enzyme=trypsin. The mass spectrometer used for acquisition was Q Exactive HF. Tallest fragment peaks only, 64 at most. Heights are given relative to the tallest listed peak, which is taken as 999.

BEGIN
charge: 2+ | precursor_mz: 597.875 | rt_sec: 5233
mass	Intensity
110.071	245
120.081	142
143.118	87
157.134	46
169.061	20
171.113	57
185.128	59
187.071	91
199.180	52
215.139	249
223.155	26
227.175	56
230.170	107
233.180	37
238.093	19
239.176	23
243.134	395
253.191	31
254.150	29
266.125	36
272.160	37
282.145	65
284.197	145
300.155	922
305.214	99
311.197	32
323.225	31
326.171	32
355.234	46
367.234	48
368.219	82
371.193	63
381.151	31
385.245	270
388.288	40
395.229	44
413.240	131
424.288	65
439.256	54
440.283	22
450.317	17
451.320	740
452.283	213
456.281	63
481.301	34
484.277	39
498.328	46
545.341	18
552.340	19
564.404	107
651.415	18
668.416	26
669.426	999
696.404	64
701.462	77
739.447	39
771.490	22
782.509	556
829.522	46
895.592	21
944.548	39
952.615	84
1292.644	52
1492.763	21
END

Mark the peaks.
451.320 y1+ +K(+304.21)
669.426 y3+ +AF
782.509 y4+ +L
895.592 y5+ +L
952.615 y6+ +G
243.134 b2+ +LE
300.155 b3+ +G
413.240 b4+ +L
651.415 y3-H2O+
282.145 b3-H2O+
395.229 b4-H2O+
215.139 a2+
272.160 a3+
385.245 a4+
143.118 int. GL-CO
157.134 int. LA-CO
169.061 int. EG-H2O
171.113 int. GL
185.128 int. LA
187.071 int. EG
199.180 int. LL-CO
227.175 int. LL
284.197 int. GLL
355.234 int. GLLA
120.081 imm(F)
305.214 intact tag

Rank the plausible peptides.
LEGLLAFK(+304.21) - 98%

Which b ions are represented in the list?
b2, b3 and b4.